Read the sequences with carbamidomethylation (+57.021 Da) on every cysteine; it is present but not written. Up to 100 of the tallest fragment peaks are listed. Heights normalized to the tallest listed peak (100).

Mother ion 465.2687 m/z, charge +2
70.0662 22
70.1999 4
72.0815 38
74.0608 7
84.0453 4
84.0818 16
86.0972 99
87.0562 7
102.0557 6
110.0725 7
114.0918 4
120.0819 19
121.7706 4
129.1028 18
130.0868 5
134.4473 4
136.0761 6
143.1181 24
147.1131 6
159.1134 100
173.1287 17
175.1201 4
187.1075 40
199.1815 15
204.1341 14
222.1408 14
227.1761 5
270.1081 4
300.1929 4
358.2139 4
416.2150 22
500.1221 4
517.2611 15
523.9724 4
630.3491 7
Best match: SVLITPDGK
Confidence: firm, 99%
PTMs: none
Theoretical neutral mass: 928.5229 Da
Cleavages seen: 6 of 8
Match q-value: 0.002
Precursor neutral mass: 928.523 Da
Order not shown by the fragments: S1-V2, P6-D7
Assignments: 70.0662 imm. P | 72.0815 imm. V | 74.0608 imm. T | 84.0818 imm. K-NH3 | 86.0972 imm. L/I | 129.1028 y1-H2O+ | 130.0868 y1-NH3+ | 147.1131 y1+ | 159.1134 a2+ | 187.1075 b2+ | 199.1815 LI-CO internal | 204.1341 y2+ | 227.1761 LI internal | 270.1081 PDG internal | 300.1929 b3+ | 416.2150 y4+ | 517.2611 y5+ | 630.3491 y6+

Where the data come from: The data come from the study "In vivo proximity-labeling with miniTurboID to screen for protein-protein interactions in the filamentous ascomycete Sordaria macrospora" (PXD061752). The sample material stems from Sordaria macrospora. Sample conditions: material: mycelium, biotin affinity-enriched proteins; medium: Biomalt maize medium. The digest was prepared with trypsin. Recorded on Q Exactive HF. Where isotope peaks gave a fragment's charge, it was converted to its singly charged m/z.